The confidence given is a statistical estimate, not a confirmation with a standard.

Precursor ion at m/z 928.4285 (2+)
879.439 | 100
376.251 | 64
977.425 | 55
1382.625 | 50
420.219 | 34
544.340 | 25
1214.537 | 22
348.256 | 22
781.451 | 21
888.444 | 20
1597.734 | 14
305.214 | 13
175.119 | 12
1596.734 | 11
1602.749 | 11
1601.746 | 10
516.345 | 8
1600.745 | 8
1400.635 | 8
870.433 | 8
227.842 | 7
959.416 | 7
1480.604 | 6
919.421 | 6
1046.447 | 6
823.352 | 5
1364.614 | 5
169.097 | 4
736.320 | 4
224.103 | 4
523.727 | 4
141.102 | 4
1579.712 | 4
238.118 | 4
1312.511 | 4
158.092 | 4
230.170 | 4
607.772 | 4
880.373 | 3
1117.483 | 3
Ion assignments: y(1)+ = 175.119; y(4)+ = 420.219; y(7)+ = 736.320; y(8)+ = 823.352; y(9)+ = 880.373; y(10)+ = 977.425; y(13)+ = 1312.511; y(15)+ = 1480.604; b(1)+ = 376.251; b(3)+ = 544.340; y(1)-NH3+ = 158.092; y(10)-H2O+ = 959.416; y(11)-H3PO4+ = 1046.447; y(11)-H3PO4++ = 523.727; y(12)-H3PO4+ = 1117.483; y(13)-H3PO4+ = 1214.537; y(13)-H3PO4++ = 607.772; y(15)-H3PO4+ = 1382.625; b(6)-H3PO4+ = 781.451; a(1)+ = 348.256; a(3)+ = 516.345; parent-H2O++ = 919.421; int PA-CO = 141.102; int PA = 169.097; cleaved tag = 305.214
Sequence: [TMTpro]-APAPAS[Phospho]PGSSNDSSAR (confidence 99%)
PTMs: a TMTpro tag on the N-terminus and phosphorylation on S6; Chemical formula: C66[13C]7H120N21[15N]2O31P; Monoisotopic mass: 1854.8434 Da; Share of listed intensity explained: 64%; Cleavages seen: 8 of 15; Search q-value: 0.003; Order not fixed by the main ion series: P2-A3, P4-S6, S10-D12, S13-A15

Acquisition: The sample was sourced from Homo sapiens. Conditions of this sample: method: TMTpro 18-plex, Orbitrap HCD MS2. Protease used: trypsin. Ions fragmented via HCD.